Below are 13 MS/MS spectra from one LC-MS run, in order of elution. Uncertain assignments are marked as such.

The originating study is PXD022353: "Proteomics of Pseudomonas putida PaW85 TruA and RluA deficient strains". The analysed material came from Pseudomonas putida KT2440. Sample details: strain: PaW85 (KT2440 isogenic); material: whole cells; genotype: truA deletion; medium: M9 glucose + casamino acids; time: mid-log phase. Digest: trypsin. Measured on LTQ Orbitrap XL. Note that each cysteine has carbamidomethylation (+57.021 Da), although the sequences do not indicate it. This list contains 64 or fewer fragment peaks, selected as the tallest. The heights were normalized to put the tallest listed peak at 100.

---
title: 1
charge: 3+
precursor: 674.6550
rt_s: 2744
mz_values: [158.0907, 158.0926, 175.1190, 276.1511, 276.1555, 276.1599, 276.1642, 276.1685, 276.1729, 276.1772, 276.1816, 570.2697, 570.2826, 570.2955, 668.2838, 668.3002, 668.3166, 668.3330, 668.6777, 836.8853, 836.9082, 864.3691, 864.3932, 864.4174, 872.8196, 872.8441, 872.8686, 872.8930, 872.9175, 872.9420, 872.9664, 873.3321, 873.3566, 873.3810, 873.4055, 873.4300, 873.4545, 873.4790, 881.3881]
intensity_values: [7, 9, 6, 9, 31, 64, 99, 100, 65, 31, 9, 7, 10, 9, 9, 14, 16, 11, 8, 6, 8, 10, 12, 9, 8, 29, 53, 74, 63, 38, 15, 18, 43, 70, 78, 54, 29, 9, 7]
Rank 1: NAYFNRDNHNAGVRDTR at M+2 60%
Identified fragments:
ion	m/z
y2	276.1685
b15^2	872.8930
parent-NH3^3	668.3166
b15-NH3^2	864.3932
b7-NH3	864.3691
y10^2	570.2826
a2	158.0926
b7	881.3881
y1	175.1190

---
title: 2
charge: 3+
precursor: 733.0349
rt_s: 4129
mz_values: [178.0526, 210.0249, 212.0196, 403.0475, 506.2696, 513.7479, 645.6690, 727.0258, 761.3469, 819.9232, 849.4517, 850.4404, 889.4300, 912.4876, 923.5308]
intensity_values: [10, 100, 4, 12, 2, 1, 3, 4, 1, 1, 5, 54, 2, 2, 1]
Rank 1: DEQGKVTAIVEHKDANDAQK at M+1 90%
Modified residues: none | Formula: C91H150N28O35 | Bond coverage: 5 of 19 | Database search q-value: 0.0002 | From protein: Bifunctional protein GlmU (glmU, Q88BX6) | Species: Pseudomonas putida
Identified fragments:
ion	m/z
parent-NH3^3	727.0258
y17^2	912.4876
y8	889.4300
y7	761.3469
y15^2	819.9232
y9^2	513.7479

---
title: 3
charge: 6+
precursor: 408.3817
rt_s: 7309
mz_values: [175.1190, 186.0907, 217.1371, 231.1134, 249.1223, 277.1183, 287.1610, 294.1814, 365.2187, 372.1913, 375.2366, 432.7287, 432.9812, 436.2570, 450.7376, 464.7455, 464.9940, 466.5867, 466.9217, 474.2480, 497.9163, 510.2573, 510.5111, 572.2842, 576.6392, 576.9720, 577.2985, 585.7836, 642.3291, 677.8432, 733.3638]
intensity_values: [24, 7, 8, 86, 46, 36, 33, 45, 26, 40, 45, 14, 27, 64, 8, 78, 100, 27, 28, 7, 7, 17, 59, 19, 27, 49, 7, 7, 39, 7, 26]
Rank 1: EFLQAGASKDHFRDVGLHAAFK at M+1 90%
Modified residues: none | Formula: C111H166N32O31 | Bond coverage: 7 of 21 | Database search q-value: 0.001 | From protein: DNA-directed RNA polymerase subunit beta (rpoB, Q88QP2) | Species: Pseudomonas putida
Identified fragments:
ion	m/z
y4	436.2570
y15^3 M+1	576.9720
a2	249.1223
y2	294.1814
b3-H2O	372.1913
b2	277.1183
y5^2	287.1610
y12^3 M+1	466.9217
y12^3	466.5867
y15^3	576.6392
y3	365.2187

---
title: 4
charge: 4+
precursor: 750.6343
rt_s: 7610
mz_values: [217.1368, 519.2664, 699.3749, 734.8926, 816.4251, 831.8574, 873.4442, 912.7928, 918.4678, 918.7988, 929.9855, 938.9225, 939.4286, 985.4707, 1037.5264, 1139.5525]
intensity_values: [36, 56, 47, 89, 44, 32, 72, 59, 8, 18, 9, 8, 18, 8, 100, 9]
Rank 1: LMQETQHSALLNYAQTYQHRPLAQR at M+2 90%
Modified residues: none | Formula: C130H205N41O39S | Bond coverage: 6 of 24 | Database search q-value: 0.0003 | From protein: DUF2726 domain-containing protein (PP_1922, Q88LK9) | Species: Pseudomonas putida
Identified fragments:
ion	m/z
y12^2	734.8926
y14^2	873.4442
y11^2	699.3749
y13^2	816.4251
a2	217.1368
y23^3 M+1	918.7988
y15^2	929.9855
b10	1139.5525
y23^3	918.4678

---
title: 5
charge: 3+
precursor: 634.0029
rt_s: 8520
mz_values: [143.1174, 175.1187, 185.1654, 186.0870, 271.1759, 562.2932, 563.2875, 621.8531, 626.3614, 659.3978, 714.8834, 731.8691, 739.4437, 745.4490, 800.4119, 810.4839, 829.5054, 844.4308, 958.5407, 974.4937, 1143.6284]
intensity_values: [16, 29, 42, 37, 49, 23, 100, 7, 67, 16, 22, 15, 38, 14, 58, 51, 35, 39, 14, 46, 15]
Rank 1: AGGLGNGEVNAEGLAWVKR at M+2 99%
Modified residues: none | Formula: C82H132N26O26 | Bond coverage: 9 of 18 | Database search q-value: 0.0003 | From protein: Exopolyphosphatase (ppx, Q88CG5) | Species: Pseudomonas putida
Identified fragments:
ion	m/z
y15^2	800.4119
b3	186.0870
y7	829.5054
y1	175.1187
y13^2	714.8834
y5	659.3978
y10	1143.6284
y8	958.5407
y11^2	621.8531

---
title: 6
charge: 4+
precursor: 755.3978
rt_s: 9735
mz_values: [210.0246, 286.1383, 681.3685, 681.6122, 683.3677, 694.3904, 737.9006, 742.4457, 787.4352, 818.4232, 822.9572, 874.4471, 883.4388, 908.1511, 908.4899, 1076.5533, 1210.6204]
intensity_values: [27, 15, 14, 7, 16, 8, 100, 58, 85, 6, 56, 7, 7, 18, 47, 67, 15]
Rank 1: LGDVAQVGLGGENYAVSAQFNGKPASGLAVK at M+1 90%
Modified residues: none | Formula: C133H213N37O43 | Bond coverage: 8 of 30 | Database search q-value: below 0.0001 | From protein: Probable efflux pump membrane transporter TtgB (ttgB, Q88N31) | Species: Pseudomonas putida
Identified fragments:
ion	m/z
y15^2	737.9006
y16^2	787.4352
y8	742.4457
y17^2	822.9572
b7	683.3677
b3	286.1383
b13	1210.6204
y14^2	694.3904

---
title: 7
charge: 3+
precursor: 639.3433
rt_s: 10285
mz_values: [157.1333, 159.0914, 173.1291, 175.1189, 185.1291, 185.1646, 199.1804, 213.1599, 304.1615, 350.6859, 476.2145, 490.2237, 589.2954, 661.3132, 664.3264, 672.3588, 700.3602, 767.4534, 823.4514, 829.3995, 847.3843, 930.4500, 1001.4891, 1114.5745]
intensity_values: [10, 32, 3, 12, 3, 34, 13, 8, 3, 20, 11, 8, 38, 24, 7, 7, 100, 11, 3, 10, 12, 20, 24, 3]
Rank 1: VLPAGSYIIATEPLGEER at M+1 98%
Modified residues: none | Formula: C86H139N21O28 | Bond coverage: 9 of 17 | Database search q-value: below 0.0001 | From protein: Oxidoreductase (PP_5273, Q88CA8) | Species: Pseudomonas putida
Identified fragments:
ion	m/z
y6	700.3602
internal-PAGSYI	589.2954
a2	185.1646
y9	1001.4891
y8	930.4500
y6^2	350.6859
y1	175.1189
internal-PAGSY	476.2145
y7	829.3995
internal-IA-CO	157.1333
y4	490.2237
b2	213.1599
y10	1114.5745
y2	304.1615
internal-IA	185.1291

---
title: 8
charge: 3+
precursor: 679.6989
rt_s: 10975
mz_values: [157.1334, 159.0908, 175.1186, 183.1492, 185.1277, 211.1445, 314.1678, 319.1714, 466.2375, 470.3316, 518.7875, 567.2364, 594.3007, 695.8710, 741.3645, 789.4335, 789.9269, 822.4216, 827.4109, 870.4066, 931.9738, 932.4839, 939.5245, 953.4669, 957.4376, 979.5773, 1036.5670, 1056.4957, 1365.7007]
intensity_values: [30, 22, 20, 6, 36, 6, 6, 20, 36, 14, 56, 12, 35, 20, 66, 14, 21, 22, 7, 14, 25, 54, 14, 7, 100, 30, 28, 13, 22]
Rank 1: LAELDKPVLVSEFQFGSR at M+2 99%
Modified residues: none | Formula: C93H147N23O28 | Bond coverage: 11 of 17 | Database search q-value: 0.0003 | From protein: Hydrolase (PP_1126, Q88NS8) | Species: Pseudomonas putida
Identified fragments:
ion	m/z
y8	957.4376
y6	741.3645
y4	466.2375
b2	185.1277
y5	594.3007
a2	157.1334
b9	979.5773
y12	1365.7007
y1	175.1186
y3	319.1714
y7	870.4066
y9	1056.4957
b3	314.1678

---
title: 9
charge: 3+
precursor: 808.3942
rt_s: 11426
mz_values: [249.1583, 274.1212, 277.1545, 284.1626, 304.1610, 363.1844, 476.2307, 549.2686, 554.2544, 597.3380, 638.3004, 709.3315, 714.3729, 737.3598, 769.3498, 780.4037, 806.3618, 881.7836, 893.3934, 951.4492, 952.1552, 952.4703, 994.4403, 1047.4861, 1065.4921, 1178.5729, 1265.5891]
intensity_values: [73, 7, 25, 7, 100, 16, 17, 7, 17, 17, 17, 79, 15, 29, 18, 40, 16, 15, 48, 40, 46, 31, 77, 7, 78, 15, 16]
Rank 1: YLPN[Deamidated]GNAVTNLSLATSEQWTDK 65% or YLPNGNAVTN[Deamidated]LSLATSEQWTDK 10% or YLPNGN[Deamidated]AVTNLSLATSEQWTDK 10%
From protein: Single-stranded DNA-binding protein (ssb, Q88QK5) | Species: Pseudomonas putida
Identified fragments for the leading candidate:
ion	m/z
y8	994.4403
a2	249.1583
y7	893.3934
b2	277.1545
internal-PN[Deamidated]GNAV	554.2544
y11	1265.5891
y6	806.3618
y3	363.1844
y10	1178.5729
y4	549.2686

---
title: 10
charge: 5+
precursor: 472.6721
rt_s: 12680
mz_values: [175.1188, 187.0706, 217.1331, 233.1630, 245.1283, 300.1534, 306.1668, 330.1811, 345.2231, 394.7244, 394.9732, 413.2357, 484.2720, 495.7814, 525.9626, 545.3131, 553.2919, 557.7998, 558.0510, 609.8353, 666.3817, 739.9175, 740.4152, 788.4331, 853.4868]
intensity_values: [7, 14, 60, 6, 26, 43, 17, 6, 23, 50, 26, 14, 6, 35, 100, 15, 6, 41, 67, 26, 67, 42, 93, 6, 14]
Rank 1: DALLAVSIPFIEVHLSNVHKR at M+1 99%
Modified residues: none | Formula: C108H176N30O29 | Bond coverage: 13 of 20 | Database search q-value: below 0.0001 | From protein: 3-dehydroquinate dehydratase 1 (aroQ1, Q88QD4) | Species: Pseudomonas putida
Identified fragments:
ion	m/z
y13^3	525.9626
y6	740.4152
y11^2	666.3817
internal-PF-CO	217.1331
b3	300.1534
y12^2	739.9175
y8^2	495.7814
y10^2	609.8353
internal-PF	245.1283
y9^2	545.3131
b4	413.2357
y7	853.4868
b2	187.0706
y1	175.1188
y13^2	788.4331
b5	484.2720

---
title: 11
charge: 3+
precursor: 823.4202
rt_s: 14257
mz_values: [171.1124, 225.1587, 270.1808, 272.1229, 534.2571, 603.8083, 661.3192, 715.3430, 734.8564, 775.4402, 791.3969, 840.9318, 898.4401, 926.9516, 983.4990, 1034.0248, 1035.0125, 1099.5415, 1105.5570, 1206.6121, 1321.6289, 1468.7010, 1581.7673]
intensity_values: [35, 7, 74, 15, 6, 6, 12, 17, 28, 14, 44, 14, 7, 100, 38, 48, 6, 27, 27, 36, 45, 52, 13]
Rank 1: GLVMTLGDVLFDTGSADLKNSASR at M+1 99%
Modified residues: none | Formula: C105H175N29O37S | Bond coverage: 14 of 23 | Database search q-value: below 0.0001 | From protein: OmpA family protein (PP_4198, Q88FA0) | Species: Pseudomonas putida
Identified fragments:
ion	m/z
y18^2	926.9516
b3	270.1808
y14	1468.7010
y20^2	1034.0248
y13	1321.6289
y15^2	791.3969
y19^2	983.4990
y12	1206.6121
b2	171.1124
y14^2	734.8564
y21^2	1099.5415
y11	1105.5570
internal-GDV	272.1229
y7	775.4402
y16^2	840.9318
y15	1581.7673
y13^2	661.3192
y17^2	898.4401
y12^2	603.8083
y5	534.2571

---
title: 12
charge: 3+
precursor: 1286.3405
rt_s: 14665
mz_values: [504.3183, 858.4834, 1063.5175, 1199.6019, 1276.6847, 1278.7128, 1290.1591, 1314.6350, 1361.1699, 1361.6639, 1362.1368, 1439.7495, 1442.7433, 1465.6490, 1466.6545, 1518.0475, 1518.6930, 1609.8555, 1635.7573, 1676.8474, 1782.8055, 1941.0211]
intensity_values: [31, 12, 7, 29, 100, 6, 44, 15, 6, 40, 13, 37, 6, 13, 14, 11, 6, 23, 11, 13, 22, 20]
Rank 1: FVIDLNRPEDDKPLYVGATTGLYPATLFGGEPLFK at M+3 60%
Identified fragments:
ion	m/z
y12	1276.6847
y13	1439.7495
y4	504.3183
b10	1199.6019
y15	1609.8555
b11	1314.6350
b7	858.4834
b12	1442.7433

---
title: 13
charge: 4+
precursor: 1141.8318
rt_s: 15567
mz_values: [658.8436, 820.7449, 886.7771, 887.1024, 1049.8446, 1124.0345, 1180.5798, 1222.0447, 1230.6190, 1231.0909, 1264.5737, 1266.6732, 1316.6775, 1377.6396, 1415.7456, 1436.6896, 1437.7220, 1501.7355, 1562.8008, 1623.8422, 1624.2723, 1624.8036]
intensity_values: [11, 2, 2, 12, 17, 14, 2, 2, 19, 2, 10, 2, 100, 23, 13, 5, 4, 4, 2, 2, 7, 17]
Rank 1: RGPFNEDTFAELPEKDWTLLVQAVDQFVPEVAELLENFR at M+2 60%
Identified fragments:
ion	m/z
y11	1316.6775
b12	1377.6396
b27^3	1049.8446
b19^2	1124.0345
y12	1415.7456
y11^2	658.8436
b11	1264.5737
b25^2	1436.6896
b23^3	886.7771
b20^2	1180.5798
y13	1562.8008